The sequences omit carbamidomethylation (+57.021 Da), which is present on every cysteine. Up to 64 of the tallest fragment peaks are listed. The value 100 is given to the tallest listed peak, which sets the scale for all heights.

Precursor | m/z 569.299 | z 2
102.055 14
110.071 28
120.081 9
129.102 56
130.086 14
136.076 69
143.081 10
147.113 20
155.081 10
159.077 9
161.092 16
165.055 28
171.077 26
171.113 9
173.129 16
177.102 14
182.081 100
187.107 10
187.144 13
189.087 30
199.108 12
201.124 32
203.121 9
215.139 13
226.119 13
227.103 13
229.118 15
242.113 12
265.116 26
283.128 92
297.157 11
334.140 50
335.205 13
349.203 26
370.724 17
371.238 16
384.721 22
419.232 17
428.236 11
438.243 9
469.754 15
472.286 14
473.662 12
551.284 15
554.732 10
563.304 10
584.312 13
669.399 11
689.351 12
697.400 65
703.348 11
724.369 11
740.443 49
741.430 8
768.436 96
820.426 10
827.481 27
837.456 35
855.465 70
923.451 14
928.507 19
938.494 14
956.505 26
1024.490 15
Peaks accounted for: {"y_1+": 182.081, "b_7+": 768.436, "y_2+": 283.128, "b_8+": 855.465, "imm(Y)": 136.076, "b_6+": 697.400, "a_7+": 740.443, "b_8-H2O+": 837.456, "int. ST": 189.087, "int. ST-H2O": 171.077, "b_9+": 956.505, "b_6++": 349.203, "y_2-H2O+": 265.116, "b_7++": 384.721, "b_8-H2O++": 419.232, "b_3+": 371.238, "int. ST-CO": 161.092, "b_9-H2O++": 469.754, "y_8+": 923.451, "b_9-H2O+": 938.494, "b_4+": 472.286, "b_2+": 215.139, "int. PQ": 226.119, "a_2+": 187.144, "int. TP": 199.108, "b_8++": 428.236, "int. PQA": 297.157, "a_6+": 669.399, "int. TP-CO": 171.113, "int. AS": 159.077}
Top candidate: ITRTPQASTY (secure)
Elemental formula: C49H80N14O17
Calculated mass: 1136.5826 Da
Intensity explained: 62%
From protein: Microtubule-associated protein 1B (MAP1B, P46821)
Organism: Homo sapiens
Measured neutral mass: 1136.583 Da

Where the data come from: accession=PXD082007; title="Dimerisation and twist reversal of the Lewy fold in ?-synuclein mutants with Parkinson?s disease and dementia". Species sampled: Homo sapiens. Conditions of this sample: material: brain; extract: sarkosyl-insoluble fraction; method: label-free LC-MS/MS, Q Exactive Plus. Protein cleavage by trypsin. Fragmented using HCD.